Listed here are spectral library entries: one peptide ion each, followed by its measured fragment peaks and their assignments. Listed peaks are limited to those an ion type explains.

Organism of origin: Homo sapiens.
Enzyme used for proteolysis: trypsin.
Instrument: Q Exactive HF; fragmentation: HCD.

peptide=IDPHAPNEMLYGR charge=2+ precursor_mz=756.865
110.0711/149 [immonium H]
136.0754/55 [immonium Y]
175.1182/101 [y1]
207.1238/94 [internal-PH-CO]
209.1025/115 [internal-HA]
235.1179/917 [internal-PH]
306.1548/182 [internal-PHA]
350.1442/36 [internal-DPH]
435.2340/42 [a4]
463.2302/67 [b4]
534.2669/88 [b5]
594.2820/216 [y10^2]
639.3253/52 [y5]
642.8087/543 [y11^2]
979.4618/1000 [y8]
1050.4990/556 [y9]
1187.5659/53 [y10]
Probability correct: 99%

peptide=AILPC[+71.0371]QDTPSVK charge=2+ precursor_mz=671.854
101.0710/78 [immonium Q]
129.1017/219 [y1-H2O]
130.0858/157 [y1-NH3]
147.1119/275 [y1]
157.1327/797 [a2]
185.1275/990 [b2]
199.1793/184 [internal-IL-CO]
227.1737/101 [internal-IL]
244.1093/132 [internal-PC[+71.0371]-CO]
246.1791/58 [y2]
272.1043/160 [internal-PC[+71.0371]]
298.2114/111 [b3]
400.1613/51 [internal-PC[+71.0371]Q]
430.2630/229 [y4]
474.7249/62 [y8^2]
514.7421/60 [y9-NH3^2]
523.2505/1000 [y9^2]
531.3107/146 [y5]
579.7914/191 [y10^2]
616.2336/55 [internal-PC[+71.0371]QDT]
646.3391/98 [y6]
757.3654/76 [y7-NH3]
774.3925/179 [y7]
948.4362/211 [y8]
1045.4927/753 [y9]
1158.5640/69 [y10]
Probability correct: 99%